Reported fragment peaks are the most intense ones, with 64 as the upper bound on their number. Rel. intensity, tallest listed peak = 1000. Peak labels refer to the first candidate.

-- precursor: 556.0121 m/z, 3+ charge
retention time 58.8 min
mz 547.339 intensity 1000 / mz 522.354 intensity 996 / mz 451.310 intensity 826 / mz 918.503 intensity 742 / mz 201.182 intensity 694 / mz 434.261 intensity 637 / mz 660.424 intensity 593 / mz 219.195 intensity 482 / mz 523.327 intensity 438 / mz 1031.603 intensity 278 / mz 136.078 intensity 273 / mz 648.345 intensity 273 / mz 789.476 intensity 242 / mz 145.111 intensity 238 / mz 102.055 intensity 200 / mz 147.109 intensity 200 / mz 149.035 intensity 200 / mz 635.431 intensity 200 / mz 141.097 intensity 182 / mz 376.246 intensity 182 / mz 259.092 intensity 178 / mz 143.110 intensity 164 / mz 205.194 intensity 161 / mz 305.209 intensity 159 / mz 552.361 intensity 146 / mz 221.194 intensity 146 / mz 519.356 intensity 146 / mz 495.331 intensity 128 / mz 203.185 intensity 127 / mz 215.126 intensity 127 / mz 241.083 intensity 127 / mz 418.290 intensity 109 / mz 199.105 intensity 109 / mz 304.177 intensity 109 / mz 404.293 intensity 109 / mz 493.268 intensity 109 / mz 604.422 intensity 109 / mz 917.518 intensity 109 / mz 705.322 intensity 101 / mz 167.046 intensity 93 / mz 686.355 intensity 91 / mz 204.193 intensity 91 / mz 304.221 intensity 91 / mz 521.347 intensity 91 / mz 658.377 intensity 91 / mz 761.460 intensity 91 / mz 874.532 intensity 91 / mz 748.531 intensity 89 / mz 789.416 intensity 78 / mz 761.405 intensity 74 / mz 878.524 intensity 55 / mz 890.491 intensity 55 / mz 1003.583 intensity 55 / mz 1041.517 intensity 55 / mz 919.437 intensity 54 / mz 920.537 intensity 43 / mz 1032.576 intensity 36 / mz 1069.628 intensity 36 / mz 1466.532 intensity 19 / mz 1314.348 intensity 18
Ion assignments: 547.339 [b2], 522.354 [y2], 451.310 [y1], 918.503 [b5], 434.261 [b1], 660.424 [b3], 1031.603 [b6], 789.476 [b4], 102.055 [immonium E], 635.431 [y3], 259.092 [EE internal], 241.083 [EE-H2O internal], 748.531 [y4]
Leading candidate: [iTRAQ8plex]-ELIEELIAK[iTRAQ8plex], probability 0.99
Elemental formula: C62[13C]14H132N16[15N]2O22 | Monoisotopic mass: 1665.0174 Da | Precursor error: -1.8 ppm | Intensity explained: 48% | Cleavages seen: 8 of 8 | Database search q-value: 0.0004

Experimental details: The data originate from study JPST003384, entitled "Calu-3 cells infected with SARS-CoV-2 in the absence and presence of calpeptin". Sample species: Homo sapiens. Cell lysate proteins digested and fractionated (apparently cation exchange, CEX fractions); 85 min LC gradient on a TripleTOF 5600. Conditions of this sample: strain: Calu-3; material: cells. Proteins were subjected to digestion with trypsin. Acquisition instrument: TripleTOF 5600.